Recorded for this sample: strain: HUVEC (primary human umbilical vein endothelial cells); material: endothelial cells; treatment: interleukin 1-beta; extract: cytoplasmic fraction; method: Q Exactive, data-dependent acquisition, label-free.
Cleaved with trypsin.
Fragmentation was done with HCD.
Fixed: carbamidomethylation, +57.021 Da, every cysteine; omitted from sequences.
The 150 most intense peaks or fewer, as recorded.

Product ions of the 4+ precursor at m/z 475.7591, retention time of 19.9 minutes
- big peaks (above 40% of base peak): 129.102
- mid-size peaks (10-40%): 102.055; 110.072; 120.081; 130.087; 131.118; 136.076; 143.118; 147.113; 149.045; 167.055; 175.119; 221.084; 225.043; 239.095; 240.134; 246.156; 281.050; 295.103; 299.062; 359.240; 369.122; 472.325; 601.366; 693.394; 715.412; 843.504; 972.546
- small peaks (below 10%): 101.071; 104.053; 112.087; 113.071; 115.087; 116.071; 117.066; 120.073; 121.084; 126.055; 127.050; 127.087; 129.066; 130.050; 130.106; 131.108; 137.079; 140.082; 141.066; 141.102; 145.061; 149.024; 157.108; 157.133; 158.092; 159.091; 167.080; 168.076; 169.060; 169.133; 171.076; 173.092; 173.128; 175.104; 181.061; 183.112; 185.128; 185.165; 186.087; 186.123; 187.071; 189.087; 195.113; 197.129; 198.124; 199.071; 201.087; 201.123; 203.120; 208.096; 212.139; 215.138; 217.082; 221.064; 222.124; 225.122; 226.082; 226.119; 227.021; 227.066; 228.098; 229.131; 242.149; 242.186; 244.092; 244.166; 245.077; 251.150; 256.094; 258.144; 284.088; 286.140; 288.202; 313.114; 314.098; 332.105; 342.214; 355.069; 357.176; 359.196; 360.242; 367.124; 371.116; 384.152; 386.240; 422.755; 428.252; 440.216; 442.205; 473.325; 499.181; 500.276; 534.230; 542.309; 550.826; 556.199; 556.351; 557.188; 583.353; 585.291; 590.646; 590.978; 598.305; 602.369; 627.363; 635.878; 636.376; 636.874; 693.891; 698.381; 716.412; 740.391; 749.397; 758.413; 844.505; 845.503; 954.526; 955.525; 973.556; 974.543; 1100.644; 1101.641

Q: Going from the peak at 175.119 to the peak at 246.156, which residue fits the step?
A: The difference is 71.037, which corresponds to alanine (A), residue mass 71.037.

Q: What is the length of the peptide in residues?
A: Residues: 17.

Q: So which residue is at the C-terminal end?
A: The residue is arginine (R).

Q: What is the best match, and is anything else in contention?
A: LQGSEDGLKEKNEIIAR (0.99)

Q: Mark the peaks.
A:
- imm Q, 101.07
- imm E, 102.06
- imm R-NH3, 112.09
- y1-H2O, 157.11
- y1-NH3, 158.09
- y1, 175.12
- b2-NH3, 225.12
- y2-NH3, 229.13
- b2, 242.15
- y2, 246.16
- internal DGL, 286.14
- y3-NH3, 342.21
- internal NEI, 357.18
- y3, 359.24
- y3 M+1, 360.24
- internal KEK, 386.24
- internal GLKE, 428.25
- y4, 472.33
- y4 M+1, 473.33
- y9-NH3(2+), 542.31
- y9(2+), 550.83
- y5-H2O, 583.35
- y5, 601.37
- y5 M+1, 602.37
- y11-NH3(2+), 627.36
- y11(2+), 635.88
- y11(2+) M+1, 636.38
- y11(2+) M+2, 636.87
- y12(2+), 693.39
- y12(2+) M+1, 693.89
- y6-NH3, 698.38
- y6, 715.41
- y6 M+1, 716.41
- y13-NH3(2+), 749.40
- y7, 843.50
- y7 M+1, 844.51
- y7 M+2, 845.50
- y8-NH3, 955.53
- y8, 972.55
- y8 M+1, 973.56
- y9, 1100.64
- y9 M+1, 1101.64